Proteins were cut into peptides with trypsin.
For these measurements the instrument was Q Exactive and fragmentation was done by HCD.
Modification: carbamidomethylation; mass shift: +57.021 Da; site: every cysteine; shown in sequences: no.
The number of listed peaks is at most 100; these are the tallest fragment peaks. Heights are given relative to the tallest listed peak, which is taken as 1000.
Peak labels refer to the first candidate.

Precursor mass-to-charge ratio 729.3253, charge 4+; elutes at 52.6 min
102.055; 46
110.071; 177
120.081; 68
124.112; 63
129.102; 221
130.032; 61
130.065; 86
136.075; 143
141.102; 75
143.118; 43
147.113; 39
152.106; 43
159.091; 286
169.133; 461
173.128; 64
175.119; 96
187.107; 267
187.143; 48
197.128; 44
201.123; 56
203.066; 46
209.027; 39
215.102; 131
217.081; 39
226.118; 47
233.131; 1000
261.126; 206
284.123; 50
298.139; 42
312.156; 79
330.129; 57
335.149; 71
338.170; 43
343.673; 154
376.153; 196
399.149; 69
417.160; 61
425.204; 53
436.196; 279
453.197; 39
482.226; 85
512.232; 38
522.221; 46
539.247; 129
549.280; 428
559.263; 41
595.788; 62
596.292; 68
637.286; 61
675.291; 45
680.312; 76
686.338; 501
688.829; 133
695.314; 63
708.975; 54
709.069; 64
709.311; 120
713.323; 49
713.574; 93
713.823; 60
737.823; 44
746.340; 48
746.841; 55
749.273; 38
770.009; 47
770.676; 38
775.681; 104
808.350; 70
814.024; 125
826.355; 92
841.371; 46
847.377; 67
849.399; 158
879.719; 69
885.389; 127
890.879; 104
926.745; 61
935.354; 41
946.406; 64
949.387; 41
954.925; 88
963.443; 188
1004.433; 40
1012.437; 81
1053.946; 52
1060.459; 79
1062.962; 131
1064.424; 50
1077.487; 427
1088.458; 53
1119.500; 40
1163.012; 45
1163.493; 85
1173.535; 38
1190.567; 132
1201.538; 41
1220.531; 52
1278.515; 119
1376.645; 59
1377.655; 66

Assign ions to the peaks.
102.06 immonium E
110.07 immonium H
136.08 immonium Y
159.09 immonium W
173.13 int(SL-28)
175.12 y1
187.11 int(DV-28)
197.13 b2-64
201.12 int(SL)
203.07 int(DS)
215.10 int(DV)
217.08 int(TD)
233.13 a2
261.13 b2
312.16 b3-64
330.13 int(DVD)
335.15 y2
343.67 y5^2
376.15 b3
417.16 int(DVDS)
425.20 y6^2
436.20 y3
482.23 y7^2
539.25 y8^2
549.28 y4
595.79 y9^2
596.29 y9^2 13C
675.29 y15^3
680.31 y10-17^2
686.34 y5
688.83 y10^2
708.98 y16^3
709.31 y16^3 13C
713.32 prec-64^4
713.57 prec-64^4 13C
713.82 prec-64^4 13C2
737.82 y11-17^2
746.34 y11^2
746.84 y11^2 13C
775.68 y18^3
814.02 y19^3
826.36 y12^2
849.40 y6
885.39 y21^3
890.88 y13^2
954.93 y14^2
963.44 y7
1012.44 y15^2
1053.95 y16-18^2
1060.46 y8-17
1062.96 y16^2
1077.49 y8
1119.50 y17^2
1163.01 y18^2
1173.54 y9-17
1190.57 y9
1220.53 y19^2
1376.65 y10
1377.66 y10 13C

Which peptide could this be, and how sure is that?
M(+15.99)IDVDSLTDKECDWLNNYHLTCR, 99%

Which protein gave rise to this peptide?
Xaa-Pro aminopeptidase 1 (XPNPEP1, Q9NQW7), residues 571 to 593.

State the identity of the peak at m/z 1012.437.
The peak at m/z 1012.437 belongs to y15^2, i.e. the last 15 residues (DKECDWLNNYHLTCR), charge 2+.